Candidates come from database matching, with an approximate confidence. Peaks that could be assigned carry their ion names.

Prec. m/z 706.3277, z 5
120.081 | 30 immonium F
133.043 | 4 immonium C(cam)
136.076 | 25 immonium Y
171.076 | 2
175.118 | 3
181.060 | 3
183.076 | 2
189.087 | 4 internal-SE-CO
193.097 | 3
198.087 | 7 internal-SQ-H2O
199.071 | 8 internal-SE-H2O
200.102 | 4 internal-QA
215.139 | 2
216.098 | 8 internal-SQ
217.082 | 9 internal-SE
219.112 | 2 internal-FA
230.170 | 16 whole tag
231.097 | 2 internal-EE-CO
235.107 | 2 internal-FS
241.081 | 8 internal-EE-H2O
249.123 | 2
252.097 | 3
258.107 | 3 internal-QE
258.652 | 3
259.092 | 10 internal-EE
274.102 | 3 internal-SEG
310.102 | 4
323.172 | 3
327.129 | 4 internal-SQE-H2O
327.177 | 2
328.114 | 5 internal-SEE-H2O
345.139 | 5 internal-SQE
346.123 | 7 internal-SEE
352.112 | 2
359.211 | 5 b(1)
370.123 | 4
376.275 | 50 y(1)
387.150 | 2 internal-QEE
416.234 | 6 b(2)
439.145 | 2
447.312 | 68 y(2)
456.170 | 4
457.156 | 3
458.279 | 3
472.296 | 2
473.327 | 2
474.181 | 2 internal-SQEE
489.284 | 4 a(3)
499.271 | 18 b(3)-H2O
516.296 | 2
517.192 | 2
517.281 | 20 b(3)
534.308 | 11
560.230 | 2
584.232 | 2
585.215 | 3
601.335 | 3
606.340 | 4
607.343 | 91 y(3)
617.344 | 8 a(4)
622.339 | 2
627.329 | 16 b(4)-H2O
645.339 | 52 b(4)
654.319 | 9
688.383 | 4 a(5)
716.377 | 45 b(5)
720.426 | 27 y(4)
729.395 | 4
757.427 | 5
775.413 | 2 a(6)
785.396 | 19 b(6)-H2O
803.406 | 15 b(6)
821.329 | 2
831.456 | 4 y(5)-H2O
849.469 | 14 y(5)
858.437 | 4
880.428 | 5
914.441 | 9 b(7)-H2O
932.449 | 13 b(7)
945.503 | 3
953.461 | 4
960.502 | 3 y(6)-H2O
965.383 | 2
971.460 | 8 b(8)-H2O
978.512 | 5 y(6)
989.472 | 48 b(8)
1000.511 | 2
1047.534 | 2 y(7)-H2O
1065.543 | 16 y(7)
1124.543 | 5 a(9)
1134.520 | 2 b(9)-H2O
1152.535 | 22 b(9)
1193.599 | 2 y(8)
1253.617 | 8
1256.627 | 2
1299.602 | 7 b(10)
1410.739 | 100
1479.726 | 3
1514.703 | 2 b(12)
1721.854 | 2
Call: [TMT6plex]-EGTQASEGYFSQSQEEEFAQSEELC[Carbamidomethyl]AK[TMT6plex] 0.99
Formula: C144[13C]8H229N35[15N]2O57S | Precursor error: -1.9 ppm | Matched intensity: 76% | Backbone bonds with an ion: 19 of 26 | From protein: Drebrin (DBN1, Q16643) | Organism: Homo sapiens

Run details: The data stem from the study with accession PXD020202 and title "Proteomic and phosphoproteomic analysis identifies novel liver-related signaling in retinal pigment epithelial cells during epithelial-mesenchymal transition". Organism: Homo sapiens. Proteolysis: trypsin. Which instrument? Q Exactive. The peak lists were processed by MaxQuant, which moves fragments of known charge to their 1+ m/z.